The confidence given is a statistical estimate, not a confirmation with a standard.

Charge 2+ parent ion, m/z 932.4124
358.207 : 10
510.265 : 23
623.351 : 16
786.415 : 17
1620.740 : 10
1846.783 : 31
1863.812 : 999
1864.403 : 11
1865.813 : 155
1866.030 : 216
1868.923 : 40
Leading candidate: NEASATHC[Carbamidomethyl]IAC[Carbamidomethyl]QYPNK
Certainty: weak, 60%
Competing matches: none found
Observed mass: 1862.810 Da
Identified fragments:
y3: 358.207
y14: 1620.740
p: 1863.812

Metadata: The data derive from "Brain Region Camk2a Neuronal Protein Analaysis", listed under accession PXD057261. organism=Mus musculus. Camk2a+ excitatory neurons in mice were labelled in vivo with a cell-type-specific BONCAT tool (mutant PheRS expressed under Camk2a-Cre), brain regions were dissected, and labelled nascent proteins were enriched and analysed by LC-MS. These runs compare cortex from a BONCAT transgenic mouse with a wild-type background control to identify labelled neuronal proteins. Sample conditions: extract: BONCAT-labelled protein enrichment (DBCO beads). Protease used: trypsin. Instrument = timsTOF Pro.